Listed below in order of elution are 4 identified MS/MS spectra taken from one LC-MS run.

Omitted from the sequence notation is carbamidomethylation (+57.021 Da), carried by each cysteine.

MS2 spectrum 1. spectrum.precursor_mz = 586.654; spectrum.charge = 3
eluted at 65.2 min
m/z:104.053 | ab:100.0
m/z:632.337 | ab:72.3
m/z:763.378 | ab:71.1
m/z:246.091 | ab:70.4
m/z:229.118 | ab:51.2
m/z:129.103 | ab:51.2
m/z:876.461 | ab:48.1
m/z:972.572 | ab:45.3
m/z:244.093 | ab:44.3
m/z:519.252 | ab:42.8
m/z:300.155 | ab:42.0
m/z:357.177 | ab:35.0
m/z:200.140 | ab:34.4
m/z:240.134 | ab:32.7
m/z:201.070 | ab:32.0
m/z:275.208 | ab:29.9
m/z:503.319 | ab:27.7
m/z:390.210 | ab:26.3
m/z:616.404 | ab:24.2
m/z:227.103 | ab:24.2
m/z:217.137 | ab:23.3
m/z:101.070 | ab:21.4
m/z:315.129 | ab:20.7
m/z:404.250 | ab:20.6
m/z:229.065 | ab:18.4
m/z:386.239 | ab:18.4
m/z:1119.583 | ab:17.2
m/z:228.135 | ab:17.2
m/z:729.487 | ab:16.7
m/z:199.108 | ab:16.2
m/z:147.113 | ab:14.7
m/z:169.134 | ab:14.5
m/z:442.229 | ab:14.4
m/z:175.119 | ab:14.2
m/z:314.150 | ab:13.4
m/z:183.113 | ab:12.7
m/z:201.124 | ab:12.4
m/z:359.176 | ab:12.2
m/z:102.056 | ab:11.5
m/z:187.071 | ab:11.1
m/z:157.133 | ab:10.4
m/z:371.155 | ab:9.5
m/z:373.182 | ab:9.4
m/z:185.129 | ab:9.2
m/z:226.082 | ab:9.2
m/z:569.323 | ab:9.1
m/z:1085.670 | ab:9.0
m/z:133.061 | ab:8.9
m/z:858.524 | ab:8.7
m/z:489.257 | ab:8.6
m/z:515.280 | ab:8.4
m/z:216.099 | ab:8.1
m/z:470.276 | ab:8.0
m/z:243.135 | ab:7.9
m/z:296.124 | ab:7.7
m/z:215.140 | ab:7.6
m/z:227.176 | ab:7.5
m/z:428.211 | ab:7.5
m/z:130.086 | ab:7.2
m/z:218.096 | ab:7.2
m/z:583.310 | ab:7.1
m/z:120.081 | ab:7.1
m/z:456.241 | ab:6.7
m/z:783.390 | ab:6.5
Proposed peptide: MNIADQINELLVEKK
How sure: 99%
Fragment annotation:
m/z:104.053 | ab:100.0 | assignment:imm. M
m/z:632.337 | ab:72.3 | assignment:?
m/z:763.378 | ab:71.1 | assignment:?
m/z:246.091 | ab:70.4 | assignment:b2
m/z:229.118 | ab:51.2 | assignment:?
m/z:129.103 | ab:51.2 | assignment:y1-H2O
m/z:876.461 | ab:48.1 | assignment:?
m/z:972.572 | ab:45.3 | assignment:y8
m/z:244.093 | ab:44.3 | assignment:?
m/z:519.252 | ab:42.8 | assignment:?
m/z:300.155 | ab:42.0 | assignment:?
m/z:357.177 | ab:35.0 | assignment:int DQI
m/z:200.140 | ab:34.4 | assignment:?
m/z:240.134 | ab:32.7 | assignment:?
m/z:201.070 | ab:32.0 | assignment:?
m/z:275.208 | ab:29.9 | assignment:y2
m/z:503.319 | ab:27.7 | assignment:y4
m/z:390.210 | ab:26.3 | assignment:?
m/z:616.404 | ab:24.2 | assignment:y5
m/z:227.103 | ab:24.2 | assignment:?
m/z:217.137 | ab:23.3 | assignment:?
m/z:101.070 | ab:21.4 | assignment:imm. Q
m/z:315.129 | ab:20.7 | assignment:int ADQ
m/z:404.250 | ab:20.6 | assignment:y3
m/z:229.065 | ab:18.4 | assignment:b2-NH3
m/z:386.239 | ab:18.4 | assignment:y3-H2O
m/z:1119.583 | ab:17.2 | assignment:?
m/z:228.135 | ab:17.2 | assignment:?
m/z:729.487 | ab:16.7 | assignment:y6
m/z:199.108 | ab:16.2 | assignment:?
m/z:147.113 | ab:14.7 | assignment:y1
m/z:169.134 | ab:14.5 | assignment:?
m/z:442.229 | ab:14.4 | assignment:?
m/z:175.119 | ab:14.2 | assignment:?
m/z:314.150 | ab:13.4 | assignment:?
m/z:183.113 | ab:12.7 | assignment:?
m/z:201.124 | ab:12.4 | assignment:?
m/z:359.176 | ab:12.2 | assignment:b3
m/z:102.056 | ab:11.5 | assignment:imm. E
m/z:187.071 | ab:11.1 | assignment:?
m/z:157.133 | ab:10.4 | assignment:?
m/z:371.155 | ab:9.5 | assignment:?
m/z:373.182 | ab:9.4 | assignment:?
m/z:185.129 | ab:9.2 | assignment:?
m/z:226.082 | ab:9.2 | assignment:?
m/z:569.323 | ab:9.1 | assignment:?
m/z:1085.670 | ab:9.0 | assignment:?
m/z:133.061 | ab:8.9 | assignment:?
m/z:858.524 | ab:8.7 | assignment:y7
m/z:489.257 | ab:8.6 | assignment:?
m/z:515.280 | ab:8.4 | assignment:?
m/z:216.099 | ab:8.1 | assignment:?
m/z:470.276 | ab:8.0 | assignment:?
m/z:243.135 | ab:7.9 | assignment:?
m/z:296.124 | ab:7.7 | assignment:?
m/z:215.140 | ab:7.6 | assignment:?
m/z:227.176 | ab:7.5 | assignment:?
m/z:428.211 | ab:7.5 | assignment:int IADQ
m/z:130.086 | ab:7.2 | assignment:y1-NH3
m/z:218.096 | ab:7.2 | assignment:a2
m/z:583.310 | ab:7.1 | assignment:?
m/z:120.081 | ab:7.1 | assignment:?
m/z:456.241 | ab:6.7 | assignment:?
m/z:783.390 | ab:6.5 | assignment:?
Further peaks fit a co-eluting peptide: IDALPESGVLMLENTR, 3+, precursor 586.64. Ions: 175.12 is y1; 229.12 is b2; 300.16 is b3; 390.21 is y3; 519.25 is y4; 632.34 is y5; 763.38 is y6; 783.39 is b8; 876.46 is y7; 1119.58 is y10

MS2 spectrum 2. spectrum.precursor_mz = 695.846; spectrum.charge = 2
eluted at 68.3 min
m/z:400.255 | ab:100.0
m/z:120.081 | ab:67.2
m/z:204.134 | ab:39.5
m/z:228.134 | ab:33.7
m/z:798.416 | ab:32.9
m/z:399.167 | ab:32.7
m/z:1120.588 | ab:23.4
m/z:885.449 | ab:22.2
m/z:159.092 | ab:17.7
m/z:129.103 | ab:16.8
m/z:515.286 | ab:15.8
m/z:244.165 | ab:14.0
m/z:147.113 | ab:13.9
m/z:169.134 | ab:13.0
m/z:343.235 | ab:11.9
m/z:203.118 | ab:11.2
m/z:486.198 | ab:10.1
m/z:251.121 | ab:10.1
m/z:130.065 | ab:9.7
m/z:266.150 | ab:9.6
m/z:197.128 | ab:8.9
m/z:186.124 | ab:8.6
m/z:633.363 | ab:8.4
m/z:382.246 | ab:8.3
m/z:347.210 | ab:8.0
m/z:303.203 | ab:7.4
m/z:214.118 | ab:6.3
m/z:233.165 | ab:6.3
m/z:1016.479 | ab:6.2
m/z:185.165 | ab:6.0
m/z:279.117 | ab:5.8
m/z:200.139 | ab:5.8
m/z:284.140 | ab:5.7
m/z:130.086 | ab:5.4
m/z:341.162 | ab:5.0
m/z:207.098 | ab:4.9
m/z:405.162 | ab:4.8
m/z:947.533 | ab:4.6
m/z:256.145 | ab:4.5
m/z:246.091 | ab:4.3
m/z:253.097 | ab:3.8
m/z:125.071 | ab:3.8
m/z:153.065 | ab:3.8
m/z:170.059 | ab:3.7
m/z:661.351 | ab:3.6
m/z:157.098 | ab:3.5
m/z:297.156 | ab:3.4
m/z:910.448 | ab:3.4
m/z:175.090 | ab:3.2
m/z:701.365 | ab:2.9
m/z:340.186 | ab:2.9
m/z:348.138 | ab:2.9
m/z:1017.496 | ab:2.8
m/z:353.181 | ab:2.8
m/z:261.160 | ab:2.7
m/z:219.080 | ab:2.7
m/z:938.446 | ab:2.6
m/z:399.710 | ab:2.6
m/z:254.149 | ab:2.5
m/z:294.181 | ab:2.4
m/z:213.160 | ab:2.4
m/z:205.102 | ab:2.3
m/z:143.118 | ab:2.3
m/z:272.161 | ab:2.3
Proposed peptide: GGLFMSPWDPVGK
How sure: 99%
Fragment annotation:
m/z:400.255 | ab:100.0 | assignment:y4
m/z:120.081 | ab:67.2 | assignment:imm. F
m/z:204.134 | ab:39.5 | assignment:y2
m/z:228.134 | ab:33.7 | assignment:b3
m/z:798.416 | ab:32.9 | assignment:y7
m/z:399.167 | ab:32.7 | assignment:int PWD
m/z:1120.588 | ab:23.4 | assignment:?
m/z:885.449 | ab:22.2 | assignment:y8
m/z:159.092 | ab:17.7 | assignment:imm. W
m/z:129.103 | ab:16.8 | assignment:y1-H2O
m/z:515.286 | ab:15.8 | assignment:y5
m/z:244.165 | ab:14.0 | assignment:?
m/z:147.113 | ab:13.9 | assignment:y1
m/z:169.134 | ab:13.0 | assignment:int PV-CO
m/z:343.235 | ab:11.9 | assignment:?
m/z:203.118 | ab:11.2 | assignment:?
m/z:486.198 | ab:10.1 | assignment:int SPWD
m/z:251.121 | ab:10.1 | assignment:int FM-CO
m/z:130.065 | ab:9.7 | assignment:?
m/z:266.150 | ab:9.6 | assignment:?
m/z:197.128 | ab:8.9 | assignment:int PV
m/z:186.124 | ab:8.6 | assignment:y2-H2O
m/z:633.363 | ab:8.4 | assignment:?
m/z:382.246 | ab:8.3 | assignment:y4-H2O
m/z:347.210 | ab:8.0 | assignment:?
m/z:303.203 | ab:7.4 | assignment:y3
m/z:214.118 | ab:6.3 | assignment:?
m/z:233.165 | ab:6.3 | assignment:int LF-CO
m/z:1016.479 | ab:6.2 | assignment:y9
m/z:185.165 | ab:6.0 | assignment:?
m/z:279.117 | ab:5.8 | assignment:int FM
m/z:200.139 | ab:5.8 | assignment:a3
m/z:284.140 | ab:5.7 | assignment:int PW
m/z:130.086 | ab:5.4 | assignment:y1-NH3
m/z:341.162 | ab:5.0 | assignment:?
m/z:207.098 | ab:4.9 | assignment:?
m/z:405.162 | ab:4.8 | assignment:?
m/z:947.533 | ab:4.6 | assignment:?
m/z:256.145 | ab:4.5 | assignment:int PW-CO
m/z:246.091 | ab:4.3 | assignment:?
m/z:253.097 | ab:3.8 | assignment:?
m/z:125.071 | ab:3.8 | assignment:?
m/z:153.065 | ab:3.8 | assignment:?
m/z:170.059 | ab:3.7 | assignment:?
m/z:661.351 | ab:3.6 | assignment:?
m/z:157.098 | ab:3.5 | assignment:int VG
m/z:297.156 | ab:3.4 | assignment:?
m/z:910.448 | ab:3.4 | assignment:?
m/z:175.090 | ab:3.2 | assignment:?
m/z:701.365 | ab:2.9 | assignment:y6
m/z:340.186 | ab:2.9 | assignment:?
m/z:348.138 | ab:2.9 | assignment:?
m/z:1017.496 | ab:2.8 | assignment:?
m/z:353.181 | ab:2.8 | assignment:?
m/z:261.160 | ab:2.7 | assignment:int LF
m/z:219.080 | ab:2.7 | assignment:int MS
m/z:938.446 | ab:2.6 | assignment:?
m/z:399.710 | ab:2.6 | assignment:y7(2+)
m/z:254.149 | ab:2.5 | assignment:int PVG
m/z:294.181 | ab:2.4 | assignment:?
m/z:213.160 | ab:2.4 | assignment:?
m/z:205.102 | ab:2.3 | assignment:?
m/z:143.118 | ab:2.3 | assignment:?
m/z:272.161 | ab:2.3 | assignment:?

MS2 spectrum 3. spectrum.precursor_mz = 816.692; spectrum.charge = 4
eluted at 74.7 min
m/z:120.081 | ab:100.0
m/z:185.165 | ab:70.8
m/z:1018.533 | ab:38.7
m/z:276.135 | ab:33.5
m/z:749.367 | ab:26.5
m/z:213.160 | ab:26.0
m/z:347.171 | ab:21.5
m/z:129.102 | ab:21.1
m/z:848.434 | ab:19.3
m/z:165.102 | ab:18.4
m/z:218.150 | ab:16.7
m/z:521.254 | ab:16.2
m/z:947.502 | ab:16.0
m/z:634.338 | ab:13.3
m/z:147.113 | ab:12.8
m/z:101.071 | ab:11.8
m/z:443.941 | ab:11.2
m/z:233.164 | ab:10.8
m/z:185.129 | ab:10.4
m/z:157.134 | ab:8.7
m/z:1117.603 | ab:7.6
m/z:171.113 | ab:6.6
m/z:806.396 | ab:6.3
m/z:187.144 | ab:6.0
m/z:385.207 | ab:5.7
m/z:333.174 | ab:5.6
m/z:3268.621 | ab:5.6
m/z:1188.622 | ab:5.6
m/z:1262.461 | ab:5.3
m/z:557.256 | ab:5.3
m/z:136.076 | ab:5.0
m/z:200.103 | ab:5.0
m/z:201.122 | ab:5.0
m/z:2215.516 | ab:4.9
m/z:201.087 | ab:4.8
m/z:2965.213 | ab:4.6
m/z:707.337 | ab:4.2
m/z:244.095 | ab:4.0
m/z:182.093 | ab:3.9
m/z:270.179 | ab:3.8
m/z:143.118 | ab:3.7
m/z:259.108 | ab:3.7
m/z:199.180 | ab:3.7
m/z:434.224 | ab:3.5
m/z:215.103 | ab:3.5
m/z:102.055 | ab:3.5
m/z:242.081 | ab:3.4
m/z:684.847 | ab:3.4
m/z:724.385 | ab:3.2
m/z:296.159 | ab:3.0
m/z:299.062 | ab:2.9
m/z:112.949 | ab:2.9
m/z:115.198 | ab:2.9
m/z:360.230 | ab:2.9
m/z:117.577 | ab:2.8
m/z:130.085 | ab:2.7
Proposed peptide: LVFQALAEQDLLGKDKYDVVAVVDLSTDAK
How sure: 90%
Fragment annotation:
m/z:120.081 | ab:100.0 | assignment:imm. F
m/z:185.165 | ab:70.8 | assignment:a2
m/z:1018.533 | ab:38.7 | assignment:y10
m/z:276.135 | ab:33.5 | assignment:int FQ
m/z:749.367 | ab:26.5 | assignment:y7
m/z:213.160 | ab:26.0 | assignment:b2
m/z:347.171 | ab:21.5 | assignment:int FQA
m/z:129.102 | ab:21.1 | assignment:y1-H2O
m/z:848.434 | ab:19.3 | assignment:y8
m/z:165.102 | ab:18.4 | assignment:?
m/z:218.150 | ab:16.7 | assignment:y2
m/z:521.254 | ab:16.2 | assignment:y5
m/z:947.502 | ab:16.0 | assignment:y9
m/z:634.338 | ab:13.3 | assignment:y6
m/z:147.113 | ab:12.8 | assignment:y1
m/z:101.071 | ab:11.8 | assignment:imm. Q
m/z:443.941 | ab:11.2 | assignment:?
m/z:233.164 | ab:10.8 | assignment:?
m/z:185.129 | ab:10.4 | assignment:int AL
m/z:157.134 | ab:8.7 | assignment:int AL-CO
m/z:1117.603 | ab:7.6 | assignment:y11
m/z:171.113 | ab:6.6 | assignment:int LG
m/z:806.396 | ab:6.3 | assignment:?
m/z:187.144 | ab:6.0 | assignment:?
m/z:385.207 | ab:5.7 | assignment:int ALAE
m/z:333.174 | ab:5.6 | assignment:y3
m/z:3268.621 | ab:5.6 | assignment:?
m/z:1188.622 | ab:5.6 | assignment:?
m/z:1262.461 | ab:5.3 | assignment:?
m/z:557.256 | ab:5.3 | assignment:?
m/z:136.076 | ab:5.0 | assignment:imm. Y
m/z:200.103 | ab:5.0 | assignment:int QA
m/z:201.122 | ab:5.0 | assignment:y2-NH3
m/z:2215.516 | ab:4.9 | assignment:?
m/z:201.087 | ab:4.8 | assignment:int AE
m/z:2965.213 | ab:4.6 | assignment:?
m/z:707.337 | ab:4.2 | assignment:?
m/z:244.095 | ab:4.0 | assignment:?
m/z:182.093 | ab:3.9 | assignment:?
m/z:270.179 | ab:3.8 | assignment:int VVA
m/z:143.118 | ab:3.7 | assignment:int LG-CO
m/z:259.108 | ab:3.7 | assignment:?
m/z:199.180 | ab:3.7 | assignment:?
m/z:434.224 | ab:3.5 | assignment:y4
m/z:215.103 | ab:3.5 | assignment:int DV
m/z:102.055 | ab:3.5 | assignment:imm. E
m/z:242.081 | ab:3.4 | assignment:?
m/z:684.847 | ab:3.4 | assignment:?
m/z:724.385 | ab:3.2 | assignment:?
m/z:296.159 | ab:3.0 | assignment:?
m/z:299.062 | ab:2.9 | assignment:?
m/z:112.949 | ab:2.9 | assignment:?
m/z:115.198 | ab:2.9 | assignment:?
m/z:360.230 | ab:2.9 | assignment:b3
m/z:117.577 | ab:2.8 | assignment:?
m/z:130.085 | ab:2.7 | assignment:y1-NH3

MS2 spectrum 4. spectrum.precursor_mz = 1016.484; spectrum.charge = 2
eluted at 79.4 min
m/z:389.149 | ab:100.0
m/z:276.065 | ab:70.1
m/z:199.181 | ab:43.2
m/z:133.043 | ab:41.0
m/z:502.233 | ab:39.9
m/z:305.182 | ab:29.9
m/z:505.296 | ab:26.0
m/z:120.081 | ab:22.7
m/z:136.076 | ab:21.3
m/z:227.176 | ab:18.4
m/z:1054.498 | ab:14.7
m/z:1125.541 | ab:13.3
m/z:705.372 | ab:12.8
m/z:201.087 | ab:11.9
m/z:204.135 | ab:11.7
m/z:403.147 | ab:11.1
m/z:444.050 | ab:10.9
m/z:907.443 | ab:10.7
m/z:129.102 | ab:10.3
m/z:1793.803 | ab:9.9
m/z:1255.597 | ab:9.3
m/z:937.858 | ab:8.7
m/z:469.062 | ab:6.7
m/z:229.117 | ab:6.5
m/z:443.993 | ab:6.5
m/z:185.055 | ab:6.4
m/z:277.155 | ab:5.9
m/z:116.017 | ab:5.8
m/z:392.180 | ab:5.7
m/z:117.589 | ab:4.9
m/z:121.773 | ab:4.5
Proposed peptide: LLCDLYEAFSDAESLTGK
How sure: 90%
Fragment annotation:
m/z:389.149 | ab:100.0 | assignment:int LCD
m/z:276.065 | ab:70.1 | assignment:int CD
m/z:199.181 | ab:43.2 | assignment:a2
m/z:133.043 | ab:41.0 | assignment:imm. C(cam)
m/z:502.233 | ab:39.9 | assignment:b4
m/z:305.182 | ab:29.9 | assignment:y3
m/z:505.296 | ab:26.0 | assignment:y5
m/z:120.081 | ab:22.7 | assignment:imm. F
m/z:136.076 | ab:21.3 | assignment:imm. Y
m/z:227.176 | ab:18.4 | assignment:b2
m/z:1054.498 | ab:14.7 | assignment:y10
m/z:1125.541 | ab:13.3 | assignment:b9
m/z:705.372 | ab:12.8 | assignment:y7
m/z:201.087 | ab:11.9 | assignment:int EA
m/z:204.135 | ab:11.7 | assignment:y2
m/z:403.147 | ab:11.1 | assignment:int SDAE
m/z:444.050 | ab:10.9 | assignment:?
m/z:907.443 | ab:10.7 | assignment:y9
m/z:129.102 | ab:10.3 | assignment:y1-H2O
m/z:1793.803 | ab:9.9 | assignment:?
m/z:1255.597 | ab:9.3 | assignment:?
m/z:937.858 | ab:8.7 | assignment:?
m/z:469.062 | ab:6.7 | assignment:?
m/z:229.117 | ab:6.5 | assignment:int DL
m/z:443.993 | ab:6.5 | assignment:?
m/z:185.055 | ab:6.4 | assignment:?
m/z:277.155 | ab:5.9 | assignment:int LY
m/z:116.017 | ab:5.8 | assignment:?
m/z:392.180 | ab:5.7 | assignment:int DLY
m/z:117.589 | ab:4.9 | assignment:?
m/z:121.773 | ab:4.5 | assignment:?

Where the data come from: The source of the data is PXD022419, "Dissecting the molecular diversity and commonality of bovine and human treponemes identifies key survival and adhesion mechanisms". Recorded for this sample: material: cell pellet. The proteins were cleaved with trypsin. Instrument of acquisition: Q Exactive.